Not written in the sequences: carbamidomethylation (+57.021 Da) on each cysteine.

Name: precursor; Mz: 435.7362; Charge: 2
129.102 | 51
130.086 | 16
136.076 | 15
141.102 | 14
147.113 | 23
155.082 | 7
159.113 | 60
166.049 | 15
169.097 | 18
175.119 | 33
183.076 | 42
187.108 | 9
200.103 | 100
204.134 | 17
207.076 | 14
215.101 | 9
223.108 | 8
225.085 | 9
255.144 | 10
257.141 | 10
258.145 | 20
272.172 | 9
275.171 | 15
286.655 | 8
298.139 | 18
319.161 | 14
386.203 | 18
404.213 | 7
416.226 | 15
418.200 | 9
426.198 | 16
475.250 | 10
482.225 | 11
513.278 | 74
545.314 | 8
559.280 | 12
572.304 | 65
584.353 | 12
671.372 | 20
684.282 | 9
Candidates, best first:
#1 AQVPAEQK (almost certain, 99%)
Mods: none; Precursor error: -3.3 ppm; Intensity explained: 54%; Bond coverage: 6 of 7; Protein match: Sulfite oxidase, mitochondrial (Suox, Q8R086); Organism: Mus musculus; Stretches of unproven order: A1-Q2
Peak identities:
129.102 | 51 = y1-H2O
130.086 | 16 = y1-NH3
136.076 | 15 = ?
141.102 | 14 = internal PA-CO
147.113 | 23 = y1
155.082 | 7 = ?
159.113 | 60 = ?
166.049 | 15 = ?
169.097 | 18 = internal PA
175.119 | 33 = ?
183.076 | 42 = b2-NH3
187.108 | 9 = ?
200.103 | 100 = b2
204.134 | 17 = ?
207.076 | 14 = ?
215.101 | 9 = ?
223.108 | 8 = ?
225.085 | 9 = ?
255.144 | 10 = ?
257.141 | 10 = ?
258.145 | 20 = y2-NH3
272.172 | 9 = ?
275.171 | 15 = y2
286.655 | 8 = y5^2
298.139 | 18 = internal PAE
319.161 | 14 = ?
386.203 | 18 = y3-H2O
404.213 | 7 = y3
416.226 | 15 = ?
418.200 | 9 = ?
426.198 | 16 = internal PAEQ
475.250 | 10 = y4
482.225 | 11 = ?
513.278 | 74 = ?
545.314 | 8 = ?
559.280 | 12 = ?
572.304 | 65 = y5
584.353 | 12 = ?
671.372 | 20 = y6
684.282 | 9 = ?

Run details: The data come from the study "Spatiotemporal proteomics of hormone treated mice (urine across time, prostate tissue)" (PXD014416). Species: Mus musculus. Sample details: material: prostate; treatment: untreated; time: 8 weeks. The protein sample was treated with trypsin for digestion. Fragmentation was carried out by HCD, with Q Exactive as the instrument.